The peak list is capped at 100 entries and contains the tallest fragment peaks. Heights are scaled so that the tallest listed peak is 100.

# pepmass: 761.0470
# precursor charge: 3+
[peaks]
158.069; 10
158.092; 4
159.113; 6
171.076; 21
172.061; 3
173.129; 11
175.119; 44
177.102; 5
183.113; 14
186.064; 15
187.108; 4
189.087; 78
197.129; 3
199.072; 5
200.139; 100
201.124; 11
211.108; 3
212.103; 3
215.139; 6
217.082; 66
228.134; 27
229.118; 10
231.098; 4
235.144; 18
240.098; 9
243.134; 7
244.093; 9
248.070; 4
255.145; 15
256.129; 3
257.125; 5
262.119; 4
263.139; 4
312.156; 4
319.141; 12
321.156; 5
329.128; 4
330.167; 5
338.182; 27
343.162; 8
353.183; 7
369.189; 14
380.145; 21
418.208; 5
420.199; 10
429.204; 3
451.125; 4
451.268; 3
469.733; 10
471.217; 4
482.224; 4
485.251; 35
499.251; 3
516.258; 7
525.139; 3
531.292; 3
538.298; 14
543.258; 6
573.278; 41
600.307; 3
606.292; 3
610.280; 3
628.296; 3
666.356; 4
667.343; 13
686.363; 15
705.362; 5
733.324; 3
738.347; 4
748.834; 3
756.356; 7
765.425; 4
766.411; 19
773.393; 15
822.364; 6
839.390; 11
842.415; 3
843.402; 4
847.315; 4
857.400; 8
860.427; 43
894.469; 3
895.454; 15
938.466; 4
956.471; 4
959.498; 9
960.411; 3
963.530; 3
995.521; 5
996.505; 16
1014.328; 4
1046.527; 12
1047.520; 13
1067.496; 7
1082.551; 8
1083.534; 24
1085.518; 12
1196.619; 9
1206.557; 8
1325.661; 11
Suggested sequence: QQLEEQTVELSTEVQ(+0.98)SLYR (0.99)
Modifications: deamidation on Q15 | Chemical formula: C97H157N25O38 | Monoisotopic mass: 2280.1121 Da | Error: +3.1 ppm | Share of listed intensity explained: 26% | Species: Homo sapiens
Ions assigned: y1 (175.119); y2 (338.182); y9 (1083.534); y6 (766.411); y8 (996.505); y7 (895.454); y4 (538.298); y5 (667.343); b9 (1085.518); b7-H2O (839.390); y11 (1325.661); y10 (1196.619); b2-NH3 (240.098); b7 (857.400); b3-NH3 (353.183); b9-H2O (1067.496); b6 (756.356); b2 (257.125); y2-NH3 (321.156); TVE internal (330.167); b8 (956.471); b6-H2O (738.347); TVE-H2O internal (312.156); b8-H2O (938.466); b4-NH3 (482.224); y1-NH3 (158.092); b4 (499.251); y3 (451.268); b5-H2O (610.280); b5 (628.296)

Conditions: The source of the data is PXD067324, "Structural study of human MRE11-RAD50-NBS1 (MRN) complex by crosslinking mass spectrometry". Sample origin: Homo sapiens. Conditions of this sample: material: purified recombinant MRN complex with ATM and DNA; strain: Expi293F (expression host); treatment: BS3 crosslinking with 80 bp dsDNA, ATP and ATM; extract: in-gel trypsin digest. The digestion used trypsin. The instrument used was Orbitrap Exploris 480. Fragment m/z values are singly charged equivalents where a charge could be assigned, and as recorded otherwise.